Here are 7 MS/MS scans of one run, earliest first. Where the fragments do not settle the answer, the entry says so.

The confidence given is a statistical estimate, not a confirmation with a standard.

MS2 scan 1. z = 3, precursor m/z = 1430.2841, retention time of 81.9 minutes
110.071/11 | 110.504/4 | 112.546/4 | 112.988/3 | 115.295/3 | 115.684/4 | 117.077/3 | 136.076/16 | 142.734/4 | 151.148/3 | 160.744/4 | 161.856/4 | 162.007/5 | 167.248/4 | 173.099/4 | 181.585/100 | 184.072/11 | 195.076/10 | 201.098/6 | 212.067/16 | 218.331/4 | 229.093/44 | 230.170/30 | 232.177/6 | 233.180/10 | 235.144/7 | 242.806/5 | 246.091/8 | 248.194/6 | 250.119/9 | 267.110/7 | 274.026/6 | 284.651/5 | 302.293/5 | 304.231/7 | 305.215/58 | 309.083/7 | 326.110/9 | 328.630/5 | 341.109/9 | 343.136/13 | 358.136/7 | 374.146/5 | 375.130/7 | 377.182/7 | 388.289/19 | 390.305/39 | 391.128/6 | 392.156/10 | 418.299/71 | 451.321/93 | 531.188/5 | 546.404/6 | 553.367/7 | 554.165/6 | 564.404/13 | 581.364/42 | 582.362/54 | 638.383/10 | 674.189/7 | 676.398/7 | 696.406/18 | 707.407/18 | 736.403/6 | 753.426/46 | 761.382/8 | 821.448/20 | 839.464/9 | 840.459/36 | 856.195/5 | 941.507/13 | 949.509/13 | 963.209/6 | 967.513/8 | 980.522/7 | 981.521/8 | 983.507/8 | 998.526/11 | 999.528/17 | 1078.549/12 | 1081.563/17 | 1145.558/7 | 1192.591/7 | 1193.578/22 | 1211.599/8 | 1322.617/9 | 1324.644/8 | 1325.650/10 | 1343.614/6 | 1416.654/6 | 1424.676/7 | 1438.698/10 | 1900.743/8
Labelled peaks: imm. Y = 136.076, int. NN-CO = 201.098, int. NN = 229.093, int. NM = 246.091, cleaved tag = 305.215, int. NNN = 343.136, int. NNE = 358.136, int. NYV = 377.182, a1 = 390.305, int. NEM[Oxidation] = 391.128, int. NNY = 392.156, b1 = 418.299, y1 = 451.321, a2 = 553.367, b2 = 581.364, y2 = 582.362, b3 = 638.383, y3 = 696.406, b4-H3PO4 = 707.407, y4-NH3 = 736.403, y4 = 753.426, b5-H3PO4 = 821.448, y5 = 840.459, y6 = 941.507, b6-H3PO4 = 949.509, y7-H2O = 980.522, y7-H2O iso1 = 981.521, y7 = 998.526, b7-H3PO4 = 1078.549, y8-CH4SO = 1081.563, y8 = 1145.558, b8-H3PO4 = 1193.578, b9-H3PO4 = 1322.617, y10-CH4SO = 1324.644, y10-CH4SO iso1 = 1325.650, y11-CH4SO = 1438.698
Candidate peptides:
#1 [TMTpro]-LYGS[Phospho]NQEDETSTNNNMNNNYVNNEM[Oxidation]GTSGNMK[TMTpro], 95%
Theoretical neutral mass: 4287.8277 Da
Protein: RNA-binding protein, putative (PF3D7_1110400, Q8IIQ7)
Residues: 704-735
Taxon: Plasmodium falciparum
Neutral mass: 4287.830 Da

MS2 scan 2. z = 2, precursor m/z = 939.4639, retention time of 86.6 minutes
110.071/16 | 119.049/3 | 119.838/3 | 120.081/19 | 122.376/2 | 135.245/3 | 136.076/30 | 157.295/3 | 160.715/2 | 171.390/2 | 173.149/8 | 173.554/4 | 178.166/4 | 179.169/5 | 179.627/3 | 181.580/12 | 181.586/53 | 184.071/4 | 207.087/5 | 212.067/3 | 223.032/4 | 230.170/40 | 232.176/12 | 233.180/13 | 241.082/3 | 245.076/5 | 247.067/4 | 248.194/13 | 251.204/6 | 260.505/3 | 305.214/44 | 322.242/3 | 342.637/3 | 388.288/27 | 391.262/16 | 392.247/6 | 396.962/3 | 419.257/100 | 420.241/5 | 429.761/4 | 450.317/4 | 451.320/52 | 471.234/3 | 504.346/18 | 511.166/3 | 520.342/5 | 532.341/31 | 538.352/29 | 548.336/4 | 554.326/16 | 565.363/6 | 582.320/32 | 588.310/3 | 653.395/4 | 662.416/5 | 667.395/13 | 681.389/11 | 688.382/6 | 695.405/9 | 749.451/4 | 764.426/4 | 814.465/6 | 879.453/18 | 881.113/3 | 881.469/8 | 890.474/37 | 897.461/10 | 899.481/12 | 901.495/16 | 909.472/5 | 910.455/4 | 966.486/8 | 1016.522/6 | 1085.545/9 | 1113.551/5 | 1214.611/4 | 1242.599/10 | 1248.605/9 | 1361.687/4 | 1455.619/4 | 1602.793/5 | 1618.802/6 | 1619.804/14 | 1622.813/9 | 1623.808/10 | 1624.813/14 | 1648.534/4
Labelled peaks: imm. F = 120.081, imm. Y = 136.076, cleaved tag = 305.214, a1 = 391.262, b1 = 419.257, y1 = 451.320, a2 = 504.346, y2-H2O = 520.342, b2 = 532.341, y2 = 538.352, y3 = 667.395, b3 = 695.405, b4-H3PO4 = 764.426, y4 = 814.465, b5-H3PO4 = 879.453, precursor-H3PO4²⁺ = 890.474, y5 = 901.495, b6-H3PO4 = 966.486, y6 = 1016.522, y7-H3PO4 = 1085.545, b7-H3PO4 = 1113.551, b8-H3PO4 = 1242.599, y8-H3PO4 = 1248.605, y9-H3PO4 = 1361.687
Candidate peptides:
#1 [TMTpro]-NIYS[Phospho]DSFESK[TMTpro], 99%
Theoretical neutral mass: 1876.9105 Da
Protein: Uncharacterized protein PF13_0277 (PF13_0277, Q8IDG7)
Residues: 1850-1859
Taxon: Plasmodium falciparum
Neutral mass: 1876.913 Da

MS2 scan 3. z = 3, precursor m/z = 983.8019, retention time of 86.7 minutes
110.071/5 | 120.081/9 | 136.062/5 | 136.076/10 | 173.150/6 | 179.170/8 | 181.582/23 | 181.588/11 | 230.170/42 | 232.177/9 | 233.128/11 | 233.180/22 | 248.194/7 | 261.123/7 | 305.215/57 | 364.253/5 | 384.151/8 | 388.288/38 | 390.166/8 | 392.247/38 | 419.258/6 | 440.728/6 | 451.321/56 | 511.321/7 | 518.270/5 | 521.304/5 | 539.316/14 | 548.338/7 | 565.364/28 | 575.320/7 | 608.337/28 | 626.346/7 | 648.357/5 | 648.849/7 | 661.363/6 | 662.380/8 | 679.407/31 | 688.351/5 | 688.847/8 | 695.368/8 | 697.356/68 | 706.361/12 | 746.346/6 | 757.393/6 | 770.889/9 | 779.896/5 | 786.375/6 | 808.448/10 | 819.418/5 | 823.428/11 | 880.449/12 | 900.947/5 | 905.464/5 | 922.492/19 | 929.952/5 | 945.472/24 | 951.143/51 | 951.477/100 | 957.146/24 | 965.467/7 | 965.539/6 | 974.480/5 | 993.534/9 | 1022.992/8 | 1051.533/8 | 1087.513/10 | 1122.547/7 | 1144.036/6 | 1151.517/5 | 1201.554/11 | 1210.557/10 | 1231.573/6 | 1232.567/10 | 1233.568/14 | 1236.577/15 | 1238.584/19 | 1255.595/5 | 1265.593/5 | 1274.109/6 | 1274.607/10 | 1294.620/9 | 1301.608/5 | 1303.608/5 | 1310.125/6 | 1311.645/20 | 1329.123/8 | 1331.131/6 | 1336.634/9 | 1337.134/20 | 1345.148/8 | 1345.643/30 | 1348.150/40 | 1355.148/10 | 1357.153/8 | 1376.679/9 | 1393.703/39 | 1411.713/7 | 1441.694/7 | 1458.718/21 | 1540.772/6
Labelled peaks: imm. F = 120.081, imm. Y = 136.076, int. PY-CO = 233.128, int. PY = 261.123, cleaved tag = 305.215, a1 = 364.253, int. PYE = 390.166, b1 = 392.247, y1 = 451.321, a2 = 511.321, b2-H2O = 521.304, b2 = 539.316, y2-NH3 = 548.338, y2 = 565.364, b8-H3PO4²⁺ = 575.320, b3-H2O = 608.337, b3 = 626.346, y3-NH3 = 662.380, y3 = 679.407, b4-H3PO4 = 695.368, b10-H3PO4²⁺ = 697.356, b10²⁺ = 746.346, b11-H3PO4²⁺ = 770.889, y4 = 808.448, b12-H3PO4²⁺ = 819.418, b5-H3PO4 = 823.428, b6-H3PO4 = 880.449, b13-H3PO4²⁺ = 900.947, y5-NH3 = 905.464, y5 = 922.492, y12²⁺ = 929.952, precursor-H3PO4³⁺ = 951.143, precursor-H3PO4³⁺ iso1 = 951.477, b14-H3PO4²⁺ = 965.467, b7-H3PO4 = 993.534, y6 = 1051.533, b17-H3PO4²⁺ = 1144.036, y8-NH3 = 1294.620, y8 = 1311.645, b10-H3PO4 = 1393.703, y9-NH3 = 1441.694, y9 = 1458.718, b11-H3PO4 = 1540.772
Candidate peptides:
#1 [TMTpro]-SFSS[Phospho]QGIREDFPYENENNK[TMTpro], 75%
#2 [TMTpro]-SFS[Phospho]SQGIREDFPYENENNK[TMTpro], 25%
Same sequence; the site is what is uncertain.
Protein: EMP1-trafficking protein (PF3D7_0730900, Q8IBF2)
Residues: 1675-1693
Taxon: Plasmodium falciparum
Neutral mass: 2948.384 Da

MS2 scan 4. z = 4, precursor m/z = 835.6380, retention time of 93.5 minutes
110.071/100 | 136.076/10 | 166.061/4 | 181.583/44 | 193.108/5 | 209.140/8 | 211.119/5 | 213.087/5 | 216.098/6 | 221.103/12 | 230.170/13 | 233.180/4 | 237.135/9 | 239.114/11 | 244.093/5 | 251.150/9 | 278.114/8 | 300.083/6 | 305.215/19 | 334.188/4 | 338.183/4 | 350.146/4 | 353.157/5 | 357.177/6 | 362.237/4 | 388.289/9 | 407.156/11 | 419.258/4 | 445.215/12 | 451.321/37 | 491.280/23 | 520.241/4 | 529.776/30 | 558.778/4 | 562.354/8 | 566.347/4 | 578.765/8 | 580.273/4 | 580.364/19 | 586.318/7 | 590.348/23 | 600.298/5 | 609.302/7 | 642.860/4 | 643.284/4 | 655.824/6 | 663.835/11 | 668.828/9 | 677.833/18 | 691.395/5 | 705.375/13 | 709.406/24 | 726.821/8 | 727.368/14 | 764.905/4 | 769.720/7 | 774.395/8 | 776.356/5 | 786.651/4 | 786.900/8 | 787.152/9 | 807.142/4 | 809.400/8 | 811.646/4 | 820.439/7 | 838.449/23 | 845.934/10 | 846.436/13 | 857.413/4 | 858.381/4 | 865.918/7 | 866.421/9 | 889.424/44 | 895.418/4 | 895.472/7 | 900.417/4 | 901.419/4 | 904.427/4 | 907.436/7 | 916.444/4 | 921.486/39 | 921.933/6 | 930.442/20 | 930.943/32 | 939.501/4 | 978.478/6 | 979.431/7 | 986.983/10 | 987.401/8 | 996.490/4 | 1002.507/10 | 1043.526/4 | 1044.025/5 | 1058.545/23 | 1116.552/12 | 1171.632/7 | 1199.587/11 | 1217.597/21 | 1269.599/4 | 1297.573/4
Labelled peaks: imm. H = 110.071, imm. Y = 136.076, int. HV-CO = 209.140, int. TH-CO = 211.119, int. NT = 216.098, int. TH-H2O = 221.103, int. HV = 237.135, int. TH = 239.114, int. NE = 244.093, int. IH = 251.150, int. YN = 278.114, cleaved tag = 305.215, int. THV = 338.183, int. NTH = 353.157, int. NEI = 357.177, b1 = 362.237, int. YNE = 407.156, y1 = 451.321, b2 = 491.280, int. YNEI = 520.241, y6-H3PO4²⁺ = 529.776, a3 = 562.354, y6²⁺ = 578.765, y2 = 580.364, y7-H3PO4²⁺ = 586.318, b3 = 590.348, y8-H3PO4²⁺ = 642.860, b10-H3PO4²⁺ = 677.833, y3-H2O = 691.395, b4 = 705.375, y3 = 709.406, b10²⁺ = 726.821, b11-H3PO4²⁺ = 727.368, b5-H3PO4 = 774.395, b11²⁺ = 776.356, y4-H2O = 820.439, y4 = 838.449, y11-H3PO4²⁺ = 845.934, y11-H3PO4²⁺ iso1 = 846.436, b13-H3PO4²⁺ = 865.918, b13-H3PO4²⁺ iso1 = 866.421, b6-H3PO4 = 889.424, y12-H3PO4²⁺ = 895.472, y5-H3PO4 = 921.486, b14-H3PO4²⁺ = 930.442, b14-H3PO4²⁺ iso1 = 930.943, b14²⁺ = 979.431, b15-H3PO4²⁺ = 986.983, b6 = 987.401, b7-H3PO4 = 1002.507, b16-H3PO4²⁺ = 1043.526, b16-H3PO4²⁺ iso1 = 1044.025, y6-H3PO4 = 1058.545, b8-H3PO4 = 1116.552, y7-H3PO4 = 1171.632, b9-H3PO4 = 1217.597, y7 = 1269.599, b9-H2O = 1297.573
Candidate peptides:
#1 [TMTpro]-GEVDS[Phospho]DINTHVYNEIIHT[Phospho]EEEK[TMTpro], 99%
Theoretical neutral mass: 3338.5242 Da
Protein: Uncharacterized protein (PF3D7_1450500, Q8IKX1)
Residues: 722-743
Taxon: Plasmodium falciparum
Neutral mass: 3338.523 Da

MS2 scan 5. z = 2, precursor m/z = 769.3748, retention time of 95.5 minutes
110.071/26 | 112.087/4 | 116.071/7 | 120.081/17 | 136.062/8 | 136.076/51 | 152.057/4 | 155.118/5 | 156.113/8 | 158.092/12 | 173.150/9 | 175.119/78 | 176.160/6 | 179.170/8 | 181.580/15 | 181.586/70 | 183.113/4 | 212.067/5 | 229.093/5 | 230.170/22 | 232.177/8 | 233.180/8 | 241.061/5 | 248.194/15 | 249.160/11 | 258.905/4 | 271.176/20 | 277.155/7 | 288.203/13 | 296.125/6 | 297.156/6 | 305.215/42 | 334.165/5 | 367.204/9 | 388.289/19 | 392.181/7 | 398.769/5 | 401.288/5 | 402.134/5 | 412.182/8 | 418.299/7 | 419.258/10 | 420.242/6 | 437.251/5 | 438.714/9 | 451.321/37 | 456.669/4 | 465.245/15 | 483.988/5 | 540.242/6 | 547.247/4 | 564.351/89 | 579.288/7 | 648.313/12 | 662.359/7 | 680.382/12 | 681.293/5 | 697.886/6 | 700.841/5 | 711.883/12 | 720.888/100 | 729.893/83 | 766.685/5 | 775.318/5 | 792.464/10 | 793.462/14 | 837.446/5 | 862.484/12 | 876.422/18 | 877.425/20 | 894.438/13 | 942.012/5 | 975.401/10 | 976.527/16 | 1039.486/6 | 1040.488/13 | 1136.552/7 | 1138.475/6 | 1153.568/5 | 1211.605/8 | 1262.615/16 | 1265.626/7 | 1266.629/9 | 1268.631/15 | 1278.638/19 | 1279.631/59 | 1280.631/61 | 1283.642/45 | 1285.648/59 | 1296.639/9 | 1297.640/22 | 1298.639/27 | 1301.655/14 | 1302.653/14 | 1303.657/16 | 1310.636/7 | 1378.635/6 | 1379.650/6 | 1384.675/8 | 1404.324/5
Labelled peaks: imm. R-NH3 = 112.087, imm. Y = 136.076, y1-NH3 = 158.092, y1 = 175.119, y2-NH3 = 271.176, y2 = 288.203, cleaved tag = 305.215, int. LDY = 392.181, y3 = 401.288, a1 = 437.251, b1 = 465.245, y4 = 564.351, b2 = 579.288, b3-H3PO4 = 648.313, y6 = 792.464, b5-H3PO4 = 876.422, b6-H3PO4 = 1039.486
Candidate peptides:
#1 [TMTpro]-C[Carbamidomethyl]NS[Phospho]LDYILR, 99%
Theoretical neutral mass: 1536.7332 Da
Protein: Uncharacterized protein (PF3D7_0625800, C6KT94)
Residues: 276-284
Taxon: Plasmodium falciparum
Neutral mass: 1536.735 Da

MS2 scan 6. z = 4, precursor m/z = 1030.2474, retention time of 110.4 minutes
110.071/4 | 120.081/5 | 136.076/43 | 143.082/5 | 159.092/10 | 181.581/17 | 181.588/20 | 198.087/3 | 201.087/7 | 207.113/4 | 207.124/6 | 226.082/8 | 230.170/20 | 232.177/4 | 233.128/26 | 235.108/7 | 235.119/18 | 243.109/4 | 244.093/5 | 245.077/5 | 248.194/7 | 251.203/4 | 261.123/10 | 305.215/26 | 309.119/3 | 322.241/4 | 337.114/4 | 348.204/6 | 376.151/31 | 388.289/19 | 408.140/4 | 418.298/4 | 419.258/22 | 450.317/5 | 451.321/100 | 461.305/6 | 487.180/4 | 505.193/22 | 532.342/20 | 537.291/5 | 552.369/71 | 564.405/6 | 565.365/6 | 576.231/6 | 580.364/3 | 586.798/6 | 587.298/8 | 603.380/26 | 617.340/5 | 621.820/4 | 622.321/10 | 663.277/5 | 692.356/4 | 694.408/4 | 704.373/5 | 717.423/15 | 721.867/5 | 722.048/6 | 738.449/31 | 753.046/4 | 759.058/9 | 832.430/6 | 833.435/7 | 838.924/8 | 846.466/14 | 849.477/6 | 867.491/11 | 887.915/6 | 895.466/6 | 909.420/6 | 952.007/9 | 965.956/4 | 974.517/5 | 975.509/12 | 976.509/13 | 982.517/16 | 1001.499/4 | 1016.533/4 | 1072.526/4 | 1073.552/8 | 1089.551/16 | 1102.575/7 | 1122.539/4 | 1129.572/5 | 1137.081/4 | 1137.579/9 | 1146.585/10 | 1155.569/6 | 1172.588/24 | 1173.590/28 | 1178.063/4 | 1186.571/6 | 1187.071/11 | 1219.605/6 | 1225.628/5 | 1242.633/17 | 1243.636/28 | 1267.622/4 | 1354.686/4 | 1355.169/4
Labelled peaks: imm. H = 110.071, imm. Y = 136.076, int. AA = 143.082, imm. W = 159.092, int. AE = 201.087, int. YA-CO = 207.113, int. PH-CO = 207.124, int. NE-H2O = 226.082, int. PY-CO = 233.128, int. YA = 235.108, int. PH = 235.119, int. NQ = 243.109, int. NE = 244.093, int. DE = 245.077, int. PY = 261.123, cleaved tag = 305.215, int. PHL = 348.204, int. PYD = 376.151, int. YDE = 408.140, b1 = 419.258, y1 = 451.321, int. NEEN = 487.180, int. PYDE = 505.193, b2 = 532.342, y2 = 552.369, b3 = 603.380, int. PTAPHL = 617.340, y7²⁺ = 621.820, int. PHLIEN = 704.373, b4 = 717.423, y9²⁺ = 721.867, y3 = 738.449, b5 = 846.466, y4-H2O = 849.477, y4 = 867.491, b6 = 975.509, b6 iso1 = 976.509, y5 = 982.517, b7-NH3 = 1072.526, b7 = 1089.551, b18-H3PO4²⁺ = 1137.081, b18-H3PO4²⁺ iso1 = 1137.579, b8-H3PO4 = 1172.588, b8-H3PO4 iso1 = 1173.590, y7 = 1242.633
Candidate peptides:
#1 [TMTpro]-NLANEENT[Phospho]PTAPHLIENQYAAEAPYDEWTK[TMTpro], 95%
Theoretical neutral mass: 4116.9603 Da
Protein: Small ribosomal subunit protein uS2 (RPS2, Q8IJD4)
Residues: 213-242
Taxon: Plasmodium falciparum
Neutral mass: 4116.960 Da

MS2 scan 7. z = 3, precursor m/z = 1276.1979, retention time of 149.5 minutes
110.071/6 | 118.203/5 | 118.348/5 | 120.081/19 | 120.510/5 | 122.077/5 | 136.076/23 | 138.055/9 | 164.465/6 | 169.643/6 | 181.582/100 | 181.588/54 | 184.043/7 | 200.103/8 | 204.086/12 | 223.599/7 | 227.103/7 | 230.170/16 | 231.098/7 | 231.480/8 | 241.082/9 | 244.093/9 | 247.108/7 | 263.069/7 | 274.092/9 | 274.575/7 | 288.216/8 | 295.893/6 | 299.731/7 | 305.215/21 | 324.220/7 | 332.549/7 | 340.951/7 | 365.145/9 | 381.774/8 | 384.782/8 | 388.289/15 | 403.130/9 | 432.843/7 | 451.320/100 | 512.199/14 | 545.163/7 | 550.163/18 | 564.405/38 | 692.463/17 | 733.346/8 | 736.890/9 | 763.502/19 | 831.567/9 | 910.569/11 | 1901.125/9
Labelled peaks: imm. F = 120.081, imm. Y = 136.076, cleaved tag = 305.215, b3 = 403.130, y1 = 451.320, b4 = 550.163, y2 = 564.405, y3 = 692.463, y4 = 763.502, y5 = 910.569
Candidate peptides:
#1 [Acetyl]-MDNM[Oxidation]DEENNFNFPESS[Phospho]EVNYNEEFAQIK[TMTpro], 35%
#2 [Acetyl]-MDNM[Oxidation]DEENNFNFPES[Phospho]SEVNYNEEFAQIK[TMTpro], 35%
#3 [Acetyl]-MDNM[Oxidation]DEENNFNFPESSEVNY[Phospho]NEEFAQIK[TMTpro], 20%
Same sequence; the site is what is uncertain.
Protein: Uncharacterized protein (PF3D7_0709500, Q8IBZ4)
Residues: 1-28
Taxon: Plasmodium falciparum
Neutral mass: 3825.572 Da

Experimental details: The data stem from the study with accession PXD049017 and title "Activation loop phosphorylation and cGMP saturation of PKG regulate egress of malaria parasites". Sample species: Plasmodium falciparum 3D7. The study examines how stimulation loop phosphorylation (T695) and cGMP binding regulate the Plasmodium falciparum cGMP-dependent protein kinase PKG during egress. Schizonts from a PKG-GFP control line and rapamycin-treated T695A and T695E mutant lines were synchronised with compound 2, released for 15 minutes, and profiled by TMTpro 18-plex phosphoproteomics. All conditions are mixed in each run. Saponin-lysed schizonts, urea extraction, LysC/trypsin digestion, TMTpro 18-plex labelling, SMOAC (TiO2 and Fe-NTA) phosphopeptide enrichment, high-pH reversed-phase fractionation; nanoLC on 50 cm EASY-Spray column, Orbitrap DDA with HCD MS2 and SPS MS3. The proteins underwent trypsin digestion. The instrument was Orbitrap Eclipse, and the fragmentation method was HCD.